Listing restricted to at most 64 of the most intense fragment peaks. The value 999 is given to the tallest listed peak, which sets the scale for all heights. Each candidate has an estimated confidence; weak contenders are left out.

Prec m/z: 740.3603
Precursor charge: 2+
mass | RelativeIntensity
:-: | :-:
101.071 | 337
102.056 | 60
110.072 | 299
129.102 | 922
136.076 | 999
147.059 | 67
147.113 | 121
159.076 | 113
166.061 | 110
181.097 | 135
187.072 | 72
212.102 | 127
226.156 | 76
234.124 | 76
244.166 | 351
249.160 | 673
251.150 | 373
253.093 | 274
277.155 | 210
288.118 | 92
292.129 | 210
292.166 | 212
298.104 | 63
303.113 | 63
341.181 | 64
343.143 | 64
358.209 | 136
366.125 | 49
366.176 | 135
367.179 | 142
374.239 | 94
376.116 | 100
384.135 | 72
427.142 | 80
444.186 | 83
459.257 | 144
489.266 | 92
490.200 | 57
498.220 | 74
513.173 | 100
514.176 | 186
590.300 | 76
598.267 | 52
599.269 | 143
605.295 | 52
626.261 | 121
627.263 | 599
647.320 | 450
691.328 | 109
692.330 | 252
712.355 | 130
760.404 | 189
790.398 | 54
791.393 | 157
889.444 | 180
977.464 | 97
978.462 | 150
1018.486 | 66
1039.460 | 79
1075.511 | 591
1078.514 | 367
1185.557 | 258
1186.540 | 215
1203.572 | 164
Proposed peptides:
- IYQGEELGMTNPK: very high
PTMs: none
Chemical formula: C64H102N16O22S
Matched intensity: 51%
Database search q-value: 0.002
Organism: Bacillus subtilis
Measured neutral mass: 1478.706 Da
Peak annotations:
- y1, 147.113
- y2, 244.166
- y3, 358.209
- y4, 459.257
- y5, 590.300
- y6, 647.320
- y7, 760.404
- y8, 889.444
- y9, 1018.486
- y10, 1075.511
- y11, 1203.572
- b2, 277.155
- y1-18, 129.102
- y2-18, 226.156
- y3-17, 341.181
- y11-18, 1185.557
- y11-17, 1186.540
- a2, 249.160
- Imm-Q, 101.071
- Imm-E, 102.056
- Imm-Y, 136.076

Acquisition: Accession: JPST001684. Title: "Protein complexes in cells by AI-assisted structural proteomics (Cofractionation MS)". In terms of species, the sample is from Bacillus subtilis subsp. subtilis str. 168. The protein sample was treated with trypsin for digestion. Source instrument: Q Exactive.